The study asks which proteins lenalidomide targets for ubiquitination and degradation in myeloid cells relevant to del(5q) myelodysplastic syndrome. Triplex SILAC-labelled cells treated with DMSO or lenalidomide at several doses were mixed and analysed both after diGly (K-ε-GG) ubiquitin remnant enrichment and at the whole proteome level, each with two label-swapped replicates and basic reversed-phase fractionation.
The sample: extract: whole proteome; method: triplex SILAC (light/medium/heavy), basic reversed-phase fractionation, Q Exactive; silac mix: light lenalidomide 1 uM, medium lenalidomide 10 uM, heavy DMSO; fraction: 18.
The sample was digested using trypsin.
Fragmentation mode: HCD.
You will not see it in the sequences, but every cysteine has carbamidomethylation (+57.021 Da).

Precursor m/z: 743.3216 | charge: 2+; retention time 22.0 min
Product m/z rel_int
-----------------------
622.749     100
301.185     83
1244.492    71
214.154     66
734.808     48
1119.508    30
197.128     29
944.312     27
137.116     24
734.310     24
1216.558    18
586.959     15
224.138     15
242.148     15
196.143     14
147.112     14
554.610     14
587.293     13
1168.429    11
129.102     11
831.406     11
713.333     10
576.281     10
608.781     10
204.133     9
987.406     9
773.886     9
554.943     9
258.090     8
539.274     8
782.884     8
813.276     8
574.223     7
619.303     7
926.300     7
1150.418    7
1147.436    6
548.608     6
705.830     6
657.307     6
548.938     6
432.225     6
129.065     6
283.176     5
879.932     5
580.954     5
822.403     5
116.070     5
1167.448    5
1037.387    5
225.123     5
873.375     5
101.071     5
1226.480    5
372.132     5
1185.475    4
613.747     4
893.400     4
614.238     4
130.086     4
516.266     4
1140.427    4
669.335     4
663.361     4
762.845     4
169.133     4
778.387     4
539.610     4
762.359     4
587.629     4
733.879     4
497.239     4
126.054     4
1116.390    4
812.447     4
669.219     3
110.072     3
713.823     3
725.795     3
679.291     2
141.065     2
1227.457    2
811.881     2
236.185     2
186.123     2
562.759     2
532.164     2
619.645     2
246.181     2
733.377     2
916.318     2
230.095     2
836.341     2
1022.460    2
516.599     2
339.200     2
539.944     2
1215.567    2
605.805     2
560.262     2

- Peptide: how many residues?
  Residues: 13.

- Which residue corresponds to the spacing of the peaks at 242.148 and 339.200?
  A difference of 97.052 is observed; it matches proline (P), residue mass 97.053.

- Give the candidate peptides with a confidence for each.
  QLPCNCHGSMPGK
Confidence in the match: very high, 99%

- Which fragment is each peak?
  147.11: y1; 204.13: y2; 301.19: y3; 432.23: y4; 576.28: y6; 713.33: y7; 987.41: y9; 1147.44: y10; 574.22: y10^2; 1244.49: y11; 622.75: y11^2; 679.29: y12^2; 242.15: b2; 339.20: b3; 129.10: y1-18; 130.09: y1-17; 186.12: y2-18; 283.18: y3-18; 1226.48: y11-18; 1227.46: y11-17; 613.75: y11-18^2; 614.24: y11-17^2; 224.14: b2-18; 225.12: b2-17; 1037.39: b9-17; 1167.45: b10-18; 1168.43: b10-17; 101.07: a1; 214.15: a2; 734.31: precursor-18^2; 734.81: precursor-17^2; 230.10: internal PC-28; 258.09: internal PC; 372.13: internal PCN; 532.16: internal PCNC; 669.22: internal PCNCH; 110.07: Imm-H

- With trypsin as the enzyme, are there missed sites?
  No missed sites.

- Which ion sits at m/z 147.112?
  m/z: 147.112 | Ion: y1 | Description: the last residue (K), charge 1+

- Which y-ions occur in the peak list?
  y1, y2, y3, y4, y6, y7, y9, y10, y11 and y12.

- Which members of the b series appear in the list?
  b2 and b3.